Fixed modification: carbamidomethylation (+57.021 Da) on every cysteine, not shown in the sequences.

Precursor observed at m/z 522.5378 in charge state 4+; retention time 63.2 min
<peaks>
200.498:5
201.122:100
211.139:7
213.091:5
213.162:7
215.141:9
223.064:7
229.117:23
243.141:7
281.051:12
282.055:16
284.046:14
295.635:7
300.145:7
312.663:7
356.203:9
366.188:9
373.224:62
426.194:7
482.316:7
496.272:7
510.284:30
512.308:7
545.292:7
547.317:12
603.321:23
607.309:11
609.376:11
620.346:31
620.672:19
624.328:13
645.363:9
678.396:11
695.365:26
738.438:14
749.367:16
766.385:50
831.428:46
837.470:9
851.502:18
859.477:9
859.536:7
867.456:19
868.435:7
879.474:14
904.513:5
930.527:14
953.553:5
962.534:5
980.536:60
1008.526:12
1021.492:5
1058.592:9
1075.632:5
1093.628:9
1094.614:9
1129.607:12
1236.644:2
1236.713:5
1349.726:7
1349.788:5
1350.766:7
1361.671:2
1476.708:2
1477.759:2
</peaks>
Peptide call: DILLRPELEEIAANHPTR
Estimated confidence: confident
Other candidates: none
Modified residues: none
Share of listed intensity explained: 42%
Bond coverage: 9 of 17
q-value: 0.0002
Order taken from the database: D1-I2, L3-E7, L8-E9, P16-R18
Interpreted peaks:
  201.122 a_2+
  229.117 b_2+
  312.663 y_5++
  373.224 y_3+
  510.284 y_4+
  620.346 y_16+++
  624.328 y_5+
  695.365 y_6+
  749.367 y_7-NH3+
  766.385 y_7+
  837.470 b_7+
  879.474 y_8+
  1008.526 y_9+
  1361.671 y_12-H2O+

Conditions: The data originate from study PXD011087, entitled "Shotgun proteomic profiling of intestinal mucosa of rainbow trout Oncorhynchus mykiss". Source species: Oncorhynchus mykiss. The sample: material: posterior intestinal mucosa; treatment: mock exposure (sterile tryptic soya broth); time: 3 days post exposure; extract: FASP tryptic digest. Proteolytic enzyme: trypsin. Recorded on TripleTOF 5600.